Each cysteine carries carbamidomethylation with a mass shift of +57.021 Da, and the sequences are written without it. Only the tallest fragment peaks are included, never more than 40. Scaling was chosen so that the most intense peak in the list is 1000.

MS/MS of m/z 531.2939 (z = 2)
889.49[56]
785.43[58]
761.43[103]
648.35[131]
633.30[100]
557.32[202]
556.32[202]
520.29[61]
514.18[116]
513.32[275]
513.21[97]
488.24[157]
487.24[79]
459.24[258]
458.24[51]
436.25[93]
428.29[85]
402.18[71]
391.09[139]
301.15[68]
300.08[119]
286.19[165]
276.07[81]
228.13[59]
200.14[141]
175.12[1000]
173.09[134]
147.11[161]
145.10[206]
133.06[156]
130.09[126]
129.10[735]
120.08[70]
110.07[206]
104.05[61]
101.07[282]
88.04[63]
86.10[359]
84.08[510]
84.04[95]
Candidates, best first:
#1 TAQIQTIMR, 0.99
Monoisotopic mass: 1060.5699 Da
Share of listed intensity explained: 37%
Cleavages seen: 5 of 8
Observed mass: 1060.573 Da
Peak assignments: 84.04 -> Q-NH3 immonium, 86.10 -> L/I immonium, 101.07 -> Q immonium, 104.05 -> M immonium, 145.10 -> a2, 173.09 -> b2, 175.12 -> y1, 301.15 -> b3, 436.25 -> y7-H2O++, 520.29 -> y4, 648.35 -> y5, 761.43 -> y6, 889.49 -> y7

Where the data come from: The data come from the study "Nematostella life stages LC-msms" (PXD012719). Sample source (organism): Nematostella vectensis. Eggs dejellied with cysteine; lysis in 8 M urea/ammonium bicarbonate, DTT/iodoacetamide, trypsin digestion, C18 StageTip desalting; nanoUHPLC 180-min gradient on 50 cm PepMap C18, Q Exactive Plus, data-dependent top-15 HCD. The proteins had been digested by trypsin. Fragmentation by HCD.